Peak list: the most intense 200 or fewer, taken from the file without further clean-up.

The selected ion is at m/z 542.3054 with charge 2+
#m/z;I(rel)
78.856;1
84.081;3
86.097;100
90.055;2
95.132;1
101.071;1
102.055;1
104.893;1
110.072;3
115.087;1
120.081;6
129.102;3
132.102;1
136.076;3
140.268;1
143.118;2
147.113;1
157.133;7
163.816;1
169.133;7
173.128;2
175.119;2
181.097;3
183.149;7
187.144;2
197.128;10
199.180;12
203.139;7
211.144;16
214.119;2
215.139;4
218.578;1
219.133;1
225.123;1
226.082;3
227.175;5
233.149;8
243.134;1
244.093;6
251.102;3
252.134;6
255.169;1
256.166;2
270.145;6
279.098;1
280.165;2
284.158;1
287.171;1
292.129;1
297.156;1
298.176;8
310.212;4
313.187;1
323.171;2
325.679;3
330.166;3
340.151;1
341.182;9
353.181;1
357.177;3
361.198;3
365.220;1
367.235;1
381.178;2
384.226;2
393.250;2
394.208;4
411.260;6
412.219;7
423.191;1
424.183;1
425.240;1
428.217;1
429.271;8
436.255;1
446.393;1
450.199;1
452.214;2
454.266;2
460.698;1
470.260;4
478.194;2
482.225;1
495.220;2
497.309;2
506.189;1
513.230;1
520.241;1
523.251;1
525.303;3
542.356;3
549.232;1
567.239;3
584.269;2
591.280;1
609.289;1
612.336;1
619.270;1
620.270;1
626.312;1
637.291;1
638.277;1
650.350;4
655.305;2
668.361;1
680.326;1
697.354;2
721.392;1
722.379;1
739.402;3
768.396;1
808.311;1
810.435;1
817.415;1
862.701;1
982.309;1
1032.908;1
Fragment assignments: 90.06 -> y1, 203.14 -> y2, 227.18 -> b2, 470.26 -> b4, 668.36 -> b6, 739.40 -> b7, 810.44 -> b8, 256.17 -> y3-H2O, 650.35 -> b6-H2O, 721.39 -> b7-H2O, 722.38 -> b7-NH3, 199.18 -> a2, 214.12 -> AAA internal, 226.08 -> NE-H2O internal, 244.09 -> NE internal, 252.13 -> PTA-H2O internal, 270.15 -> PTA internal, 341.18 -> PTAA internal, 357.18 -> INE internal, 412.22 -> PTAAA internal, 525.30 -> PTAAAI internal, 86.10 -> immonium L/I, 102.06 -> immonium E
Best match: IINEPTAAAIA
Estimated confidence: 0.65

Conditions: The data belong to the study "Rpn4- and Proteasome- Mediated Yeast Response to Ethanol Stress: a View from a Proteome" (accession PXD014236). Sample: Saccharomyces cerevisiae. Recorded for this sample: medium: YPD. Proteolysis was carried out with trypsin. Mass spectrometer: Q Exactive HF.